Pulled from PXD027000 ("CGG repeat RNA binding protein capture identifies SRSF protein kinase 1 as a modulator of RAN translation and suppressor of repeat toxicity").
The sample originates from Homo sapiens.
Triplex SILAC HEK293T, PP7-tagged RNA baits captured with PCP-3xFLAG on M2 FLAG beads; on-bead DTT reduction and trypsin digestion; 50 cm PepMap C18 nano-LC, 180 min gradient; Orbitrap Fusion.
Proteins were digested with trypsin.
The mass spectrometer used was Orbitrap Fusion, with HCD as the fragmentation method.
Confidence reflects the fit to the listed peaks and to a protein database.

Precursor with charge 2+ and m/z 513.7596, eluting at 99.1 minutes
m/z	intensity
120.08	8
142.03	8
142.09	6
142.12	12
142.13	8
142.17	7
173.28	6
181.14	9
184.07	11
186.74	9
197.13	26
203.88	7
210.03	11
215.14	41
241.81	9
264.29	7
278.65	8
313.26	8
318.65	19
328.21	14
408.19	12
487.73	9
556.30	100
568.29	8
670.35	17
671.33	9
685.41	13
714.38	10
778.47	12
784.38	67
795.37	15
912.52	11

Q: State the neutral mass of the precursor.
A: Computed: 1025.505 Da. Method: (m/z − 1.00728) × 2.

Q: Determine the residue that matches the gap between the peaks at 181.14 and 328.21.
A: The two peaks differ by 147.07; this matches phenylalanine (F), residue mass 147.07.

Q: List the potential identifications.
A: EINNPMFR(+6.02) [firm, 99%]

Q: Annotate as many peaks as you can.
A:
120.08,imm. F
181.14,y1
215.14,a2
278.65,y4++
328.21,y2
556.30,y4
670.35,y5
784.38,y6